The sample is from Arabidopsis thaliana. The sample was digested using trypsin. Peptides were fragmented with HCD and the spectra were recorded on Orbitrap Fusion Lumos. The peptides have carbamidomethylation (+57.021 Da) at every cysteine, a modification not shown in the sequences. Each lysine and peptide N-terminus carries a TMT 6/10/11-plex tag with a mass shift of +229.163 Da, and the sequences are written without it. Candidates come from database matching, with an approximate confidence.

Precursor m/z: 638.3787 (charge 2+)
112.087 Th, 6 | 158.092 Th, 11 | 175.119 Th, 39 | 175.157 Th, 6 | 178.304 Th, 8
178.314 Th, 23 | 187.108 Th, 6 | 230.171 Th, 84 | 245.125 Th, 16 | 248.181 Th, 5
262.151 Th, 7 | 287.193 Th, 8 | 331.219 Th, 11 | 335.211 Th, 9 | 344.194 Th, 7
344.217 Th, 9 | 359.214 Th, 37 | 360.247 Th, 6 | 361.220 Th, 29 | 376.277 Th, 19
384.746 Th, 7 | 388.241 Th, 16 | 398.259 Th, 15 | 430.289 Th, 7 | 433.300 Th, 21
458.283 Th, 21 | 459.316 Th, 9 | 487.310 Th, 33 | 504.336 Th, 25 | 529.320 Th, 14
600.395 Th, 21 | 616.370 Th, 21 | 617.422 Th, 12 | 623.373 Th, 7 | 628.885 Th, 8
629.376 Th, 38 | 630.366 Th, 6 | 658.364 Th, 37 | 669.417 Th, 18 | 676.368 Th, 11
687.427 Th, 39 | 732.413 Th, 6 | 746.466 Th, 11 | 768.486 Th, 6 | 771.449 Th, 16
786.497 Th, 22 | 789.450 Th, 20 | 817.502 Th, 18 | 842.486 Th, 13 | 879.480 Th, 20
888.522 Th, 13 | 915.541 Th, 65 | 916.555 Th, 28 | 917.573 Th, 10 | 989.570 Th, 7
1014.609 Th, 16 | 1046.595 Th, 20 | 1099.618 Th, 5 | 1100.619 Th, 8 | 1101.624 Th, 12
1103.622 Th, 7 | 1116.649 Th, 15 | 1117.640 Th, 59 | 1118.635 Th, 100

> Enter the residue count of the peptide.
Number of residues: 10.

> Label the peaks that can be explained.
[(112.087, "imm R-NH3"), (158.092, "y1-NH3"), (175.119, "y1"), (187.108, "internal SV"), (230.171, "whole tag"), (245.125, "y2-NH3"), (262.151, "y2"), (287.193, "b1"), (344.194, "y3-NH3"), (360.247, "a2"), (361.220, "y3"), (388.241, "b2"), (459.316, "a3"), (487.310, "b3"), (600.395, "b4"), (629.376, "p-H2O++"), (669.417, "b5-H2O"), (676.368, "y6"), (687.427, "b5"), (768.486, "b6-H2O"), (786.497, "b6"), (789.450, "y7"), (888.522, "y8"), (915.541, "b7"), (989.570, "y9"), (1014.609, "b8")]

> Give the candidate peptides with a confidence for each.
GTVISVEVSR - confident

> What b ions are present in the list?
b1, b2, b3, b4, b5, b6, b7 and b8.

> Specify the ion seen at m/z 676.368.
The annotation at m/z 676.368 is y6, which stands for the last 6 residues (SVEVSR), charge 1+.